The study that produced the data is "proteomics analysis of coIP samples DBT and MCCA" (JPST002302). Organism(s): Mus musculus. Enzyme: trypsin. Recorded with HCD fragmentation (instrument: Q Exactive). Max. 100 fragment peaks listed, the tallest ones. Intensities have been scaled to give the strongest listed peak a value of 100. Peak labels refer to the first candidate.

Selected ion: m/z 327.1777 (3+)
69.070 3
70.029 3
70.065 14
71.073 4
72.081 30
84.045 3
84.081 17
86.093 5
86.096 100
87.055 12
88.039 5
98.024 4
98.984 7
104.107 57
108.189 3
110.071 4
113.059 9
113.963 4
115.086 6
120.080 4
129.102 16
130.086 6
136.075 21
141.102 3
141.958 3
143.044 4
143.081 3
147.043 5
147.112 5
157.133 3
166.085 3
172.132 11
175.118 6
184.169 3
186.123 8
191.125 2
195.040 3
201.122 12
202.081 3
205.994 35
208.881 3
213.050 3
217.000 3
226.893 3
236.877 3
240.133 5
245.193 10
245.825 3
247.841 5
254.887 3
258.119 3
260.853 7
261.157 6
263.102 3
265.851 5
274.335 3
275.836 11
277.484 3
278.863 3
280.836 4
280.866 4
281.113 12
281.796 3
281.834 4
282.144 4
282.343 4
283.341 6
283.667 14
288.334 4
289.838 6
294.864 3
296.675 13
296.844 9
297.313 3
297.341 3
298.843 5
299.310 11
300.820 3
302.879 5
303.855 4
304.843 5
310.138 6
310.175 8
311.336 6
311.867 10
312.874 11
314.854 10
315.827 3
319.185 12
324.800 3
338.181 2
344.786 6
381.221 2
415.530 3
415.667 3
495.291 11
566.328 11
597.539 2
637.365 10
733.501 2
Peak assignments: 147.112 y1, 310.175 y2, 495.291 y3, 566.328 y4, 283.667 y4²⁺, 637.365 y5, 319.185 y5²⁺, 129.102 y1-H2O, 130.086 y1-NH3, 213.050 b2-NH3, 87.055 a1, 202.081 a2, 84.081 imm K-NH3, 86.096 imm L/I, 88.039 imm D, 136.075 imm Y
Putative peptide: NDIAAK[Carbamidomethyl]YK, 0.75
Measured neutral mass: 978.511 Da